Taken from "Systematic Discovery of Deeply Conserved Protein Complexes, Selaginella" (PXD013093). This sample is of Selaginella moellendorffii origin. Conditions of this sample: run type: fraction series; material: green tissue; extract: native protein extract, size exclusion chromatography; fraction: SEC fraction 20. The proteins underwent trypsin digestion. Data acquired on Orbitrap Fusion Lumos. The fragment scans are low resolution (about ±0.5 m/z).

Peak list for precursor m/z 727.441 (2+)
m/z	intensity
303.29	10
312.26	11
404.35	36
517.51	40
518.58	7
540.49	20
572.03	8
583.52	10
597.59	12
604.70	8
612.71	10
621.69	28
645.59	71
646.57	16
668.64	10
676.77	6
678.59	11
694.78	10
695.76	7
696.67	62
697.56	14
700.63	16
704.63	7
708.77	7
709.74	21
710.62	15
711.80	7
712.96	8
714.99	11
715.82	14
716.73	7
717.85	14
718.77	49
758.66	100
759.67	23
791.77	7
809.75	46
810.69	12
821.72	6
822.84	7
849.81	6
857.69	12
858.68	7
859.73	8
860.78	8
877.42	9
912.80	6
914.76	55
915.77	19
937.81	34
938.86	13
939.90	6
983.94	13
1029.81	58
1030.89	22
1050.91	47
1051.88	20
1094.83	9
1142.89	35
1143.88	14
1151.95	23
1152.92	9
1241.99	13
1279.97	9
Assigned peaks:
mz,ion
303.29,y2
404.35,y3
517.51,y4
518.58,y4 isotope
540.49,b5
572.03,y10++
597.59,b6
612.71,y11-H2O++
621.69,y11++
645.59,y5
646.57,y5 isotope
668.64,a7
678.59,b7-H2O
696.67,b7
697.56,b7 isotope
718.77,p-H2O++
758.66,y6
759.67,y6 isotope
791.77,b8-H2O
809.75,b8
810.69,b8 isotope
857.69,y7
858.68,y7 isotope
914.76,y8
915.77,y8 isotope
937.81,b9
938.86,b9 isotope
1029.81,y9
1030.89,y9 isotope
1050.91,b10
1051.88,b10 isotope
1142.89,y10
1143.88,y10 isotope
1151.95,b11
1152.92,b11 isotope
1241.99,y11
1279.97,b12
Leading candidate: VLVLDGVIQLTQR, 99%
Modified residues: none; Theoretical neutral mass: 1452.8664 Da; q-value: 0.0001; Observed mass: 1452.867 Da